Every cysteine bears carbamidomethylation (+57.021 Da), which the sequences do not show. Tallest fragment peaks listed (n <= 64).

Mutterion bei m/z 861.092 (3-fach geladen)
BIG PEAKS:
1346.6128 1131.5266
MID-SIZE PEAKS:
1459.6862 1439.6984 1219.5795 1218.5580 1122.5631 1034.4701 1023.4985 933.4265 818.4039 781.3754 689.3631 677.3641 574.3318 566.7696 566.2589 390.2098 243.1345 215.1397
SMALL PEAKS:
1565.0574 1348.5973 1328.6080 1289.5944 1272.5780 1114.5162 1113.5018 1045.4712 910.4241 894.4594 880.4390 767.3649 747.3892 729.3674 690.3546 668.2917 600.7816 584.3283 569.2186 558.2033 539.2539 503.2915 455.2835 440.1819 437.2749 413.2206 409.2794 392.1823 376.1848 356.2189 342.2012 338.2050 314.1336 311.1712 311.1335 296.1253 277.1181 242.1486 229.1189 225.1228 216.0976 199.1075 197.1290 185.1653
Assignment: ELLVEYFEVIGASPTDEDAITNR [99%]
Mods: none
Calculated mass: 2580.2595 Da
Observed mass: 2580.254 Da
Peak annotations: 390.2098 is y3, 503.2915 is y4, 574.3318 is y5, 689.3631 is y6, 818.4039 is y7, 933.4265 is y8, 1034.4701 is y9, 1131.5266 is y10, 566.2589 is y10++, 1218.5580 is y11, 1289.5944 is y12, 1346.6128 is y13, 1459.6862 is y14, 243.1345 is b2, 356.2189 is b3, 455.2835 is b4, 584.3283 is b5, 747.3892 is b6, 894.4594 is b7, 1023.4985 is b8, 1122.5631 is b9, 1113.5018 is y10-H2O, 1114.5162 is y10-NH3, 600.7816 is y11-H2O++, 1272.5780 is y12-NH3, 1328.6080 is y13-H2O, 225.1228 is b2-H2O, 338.2050 is b3-H2O, 437.2749 is b4-H2O, 729.3674 is b6-H2O, 215.1397 is a2, 199.1075 is internal PT, 216.0976 is internal TN, 229.1189 is internal VE, 242.1486 is internal IGA, 277.1181 is internal FE, 296.1253 is internal PTD-H2O, 314.1336 is internal PTD, 342.2012 is internal LVE, 376.1848 is internal FEV, 392.1823 is internal VEY, 440.1819 is internal EYF, 558.2033 is internal PTDED

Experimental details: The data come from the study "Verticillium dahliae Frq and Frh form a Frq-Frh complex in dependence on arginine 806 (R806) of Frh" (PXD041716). The sample material stems from Verticillium dahliae JR2. Sample details: strain: JR2; material: mycelium; medium: simulated xylem medium; time: 2 days; extract: GFP pull-down eluate. Proteins were subjected to digestion with trypsin. Data were collected on Q Exactive HF. Fragments with a clear isotope pattern were recalculated as singly charged ions.